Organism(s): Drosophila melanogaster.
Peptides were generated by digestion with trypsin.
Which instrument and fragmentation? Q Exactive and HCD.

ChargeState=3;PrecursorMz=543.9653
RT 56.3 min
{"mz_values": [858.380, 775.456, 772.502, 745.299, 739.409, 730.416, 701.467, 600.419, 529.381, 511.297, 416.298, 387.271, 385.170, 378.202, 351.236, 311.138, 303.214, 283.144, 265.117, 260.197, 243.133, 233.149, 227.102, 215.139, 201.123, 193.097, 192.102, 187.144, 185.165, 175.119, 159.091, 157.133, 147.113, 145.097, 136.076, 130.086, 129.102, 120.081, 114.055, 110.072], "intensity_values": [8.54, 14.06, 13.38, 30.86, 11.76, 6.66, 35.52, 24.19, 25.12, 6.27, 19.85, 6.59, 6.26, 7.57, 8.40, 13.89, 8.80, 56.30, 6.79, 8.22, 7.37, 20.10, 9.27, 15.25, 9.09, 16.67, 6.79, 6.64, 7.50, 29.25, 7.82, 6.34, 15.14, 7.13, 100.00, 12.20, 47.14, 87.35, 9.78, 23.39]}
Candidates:
- [+42.0106]-ADSKGEDLATAILKR, 99%
PTMs: acetylation on the N-terminus; Molecular formula: C69H120N20O25; Cleavages seen: 9 of 14; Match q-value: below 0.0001; Protein: Transitional endoplasmic reticulum ATPase TER94 (TER94, Q7KN62); Residues: 2-16; Species: Drosophila melanogaster; Stretches of unproven order: D2-D7
Fragment matches: 175.12 y1+; 303.21 y2+; 416.30 y3+; 529.38 y4+; 600.42 y5+; 701.47 y6+; 351.24 y6++; 772.50 y7+; 114.06 b1+; 745.30 b7+; 858.38 b8+